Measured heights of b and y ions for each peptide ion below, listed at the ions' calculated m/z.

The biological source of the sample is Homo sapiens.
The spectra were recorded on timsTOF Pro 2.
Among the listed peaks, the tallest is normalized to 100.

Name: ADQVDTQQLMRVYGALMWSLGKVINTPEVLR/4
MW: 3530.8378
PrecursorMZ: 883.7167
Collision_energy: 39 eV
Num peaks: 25
315.130 100 b3+
414.198 33 b4+
529.225 33 b5+
613.367 38 y5+
630.273 53 b6+
643.812 54 b11++
669.909 30 y12++
713.425 27 y13++
714.414 49 y6+
806.464 25 y14++
828.457 10 y7+
838.907 36 b15++
871.985 36 y15++
895.449 46 b16++
928.527 31 y16++
941.541 21 y8+
992.556 61 y18++
1040.610 27 y9+
1097.525 49 b19++
1123.622 30 y20++
1225.726 31 y11+
1246.625 10 b22++
1338.810 43 y12+
1385.684 22 b12+
1622.828 24 b29++

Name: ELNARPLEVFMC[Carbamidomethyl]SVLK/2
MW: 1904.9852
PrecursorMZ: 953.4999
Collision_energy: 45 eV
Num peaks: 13
243.134 92 b2+
260.197 100 y2+
357.177 51 b3+
359.265 28 y3+
446.297 21 y4+
584.315 21 b5+
737.368 87 y6+
923.495 49 b8+
1169.631 21 b10+
1300.672 21 b11+
1322.685 94 y11+
1460.703 23 b12+
1646.803 55 b14+

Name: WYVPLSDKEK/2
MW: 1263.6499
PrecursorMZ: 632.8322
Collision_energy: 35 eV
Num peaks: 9
350.150 52 b2+
404.250 66 y3+
449.218 100 b3+
519.277 24 y4+
606.309 42 y5+
719.393 39 y6+
816.446 58 y7+
915.515 40 y8+
1078.578 47 y9+

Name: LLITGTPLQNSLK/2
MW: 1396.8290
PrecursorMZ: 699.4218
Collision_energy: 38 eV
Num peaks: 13
227.175 87 b2+
340.259 36 b3+
347.229 30 y3+
441.307 46 b4+
461.272 56 y4+
589.330 50 y5+
599.376 8 b6+
702.414 60 y6+
799.467 100 y7+
900.515 55 y8+
957.536 62 y9+
1058.584 40 y10+
1171.668 39 y11+

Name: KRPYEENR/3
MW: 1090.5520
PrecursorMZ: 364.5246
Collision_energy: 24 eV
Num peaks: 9
289.162 87 y2+
402.206 41 b6++
404.185 34 y6++
418.204 12 y3+
482.236 84 y7++
547.247 100 y4+
674.362 11 b5+
710.310 84 y5+
807.363 36 y6+

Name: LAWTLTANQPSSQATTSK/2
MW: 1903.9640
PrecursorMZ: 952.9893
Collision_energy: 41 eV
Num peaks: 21
335.193 21 y3+
371.208 49 b3+
436.240 32 y4+
472.255 76 b4+
507.277 65 y5+
585.340 26 b5+
635.336 25 y6+
686.387 13 b6+
722.368 12 y7+
757.424 10 b7+
871.467 10 b8+
906.453 100 y9+
999.526 25 b9+
1034.511 11 y10+
1148.554 80 y11+
1219.591 25 y12+
1270.643 40 b12+
1320.639 28 y13+
1398.701 80 b13+
1433.723 33 y14+
1534.771 11 y15+

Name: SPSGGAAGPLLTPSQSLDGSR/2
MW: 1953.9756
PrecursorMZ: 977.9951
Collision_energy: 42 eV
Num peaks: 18
319.172 98 y3+
329.146 23 b4+
386.167 23 b5+
457.204 76 b6+
528.241 79 b7+
547.283 16 y5+
585.263 55 b8+
634.315 94 y6+
762.374 55 y7+
795.400 73 b10+
908.484 48 b11+
946.459 76 y9+
1009.531 90 b12+
1047.506 100 y10+
1160.591 98 y11+
1370.727 61 y13+
1427.749 71 y14+
1626.845 18 y17+

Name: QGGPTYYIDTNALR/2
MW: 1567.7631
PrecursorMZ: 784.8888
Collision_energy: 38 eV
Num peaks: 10
288.203 43 y2+
574.331 100 y5+
689.358 20 y6+
802.442 54 y7+
965.505 61 y8+
995.447 16 b9+
1128.568 54 y9+
1210.537 77 b11+
1326.669 43 y11+
1383.690 20 y12+

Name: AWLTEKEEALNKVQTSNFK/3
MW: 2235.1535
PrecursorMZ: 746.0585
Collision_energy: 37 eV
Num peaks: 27
258.124 12 b2+
294.181 59 y2+
371.208 15 b3+
408.224 26 y3+
472.255 46 b4+
494.243 29 b8++
495.256 60 y4+
533.288 44 y9++
596.304 28 y5+
601.298 30 b5+
689.870 73 y12++
724.362 37 y6+
756.906 34 b13++
818.439 71 y14++
823.431 37 y7+
858.436 62 b7+
882.960 80 y15++
933.484 65 y16++
951.526 45 y8+
971.997 100 b17++
987.478 70 b8+
990.026 28 y17++
1045.531 13 b18++
1058.515 41 b9+
1065.569 87 y9+
1171.599 54 b10+
1285.642 26 b11+

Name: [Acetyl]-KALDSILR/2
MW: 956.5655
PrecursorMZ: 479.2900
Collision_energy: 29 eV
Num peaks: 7
242.150 100 b2+
288.203 65 y2+
355.234 23 b3+
470.261 43 b4+
670.377 40 b6+
716.430 35 y6+
787.467 47 y7+

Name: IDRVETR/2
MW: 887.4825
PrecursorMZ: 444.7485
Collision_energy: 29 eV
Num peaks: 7
276.167 78 y2+
385.219 74 b3+
405.209 42 y3+
484.288 29 b4+
504.278 100 y4+
613.330 93 b5+
714.378 9 b6+

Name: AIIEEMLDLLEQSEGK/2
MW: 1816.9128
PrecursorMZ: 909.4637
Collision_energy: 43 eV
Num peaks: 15
298.213 47 b3+
427.255 57 b4+
548.267 31 y5+
556.298 14 b5+
677.310 87 y6+
687.338 100 b6+
790.394 67 y7+
800.422 36 b7+
903.478 47 y8+
915.449 14 b8+
1018.505 14 y9+
1028.533 16 b9+
1131.589 54 y10+
1262.630 37 y11+
1391.672 79 y12+